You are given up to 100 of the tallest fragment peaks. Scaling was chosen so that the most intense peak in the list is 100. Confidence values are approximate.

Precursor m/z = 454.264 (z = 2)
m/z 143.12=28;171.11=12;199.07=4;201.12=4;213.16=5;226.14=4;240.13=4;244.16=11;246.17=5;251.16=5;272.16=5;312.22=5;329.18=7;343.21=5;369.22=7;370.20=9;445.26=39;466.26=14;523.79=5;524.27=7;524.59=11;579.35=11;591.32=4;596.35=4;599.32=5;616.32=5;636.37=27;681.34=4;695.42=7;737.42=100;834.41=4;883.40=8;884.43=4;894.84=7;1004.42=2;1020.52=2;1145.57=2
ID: GLTGLGYVK (very strong, 99%)
Mods: none
Calculated mass: 906.5175 Da
Ions assigned: 171.11 (b2), 244.16 (a3), 272.16 (b3), 329.18 (b4), 369.22 (y7++), 445.26 (precursor-H2O++), 466.26 (y4), 579.35 (y5), 636.37 (y6), 737.42 (y7)

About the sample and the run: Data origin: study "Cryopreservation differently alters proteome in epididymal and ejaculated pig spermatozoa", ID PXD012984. Derived from Sus scrofa domesticus. The sample: material: spermatozoa. The sample was digested using trypsin. The instrument in this experiment was TripleTOF 5600.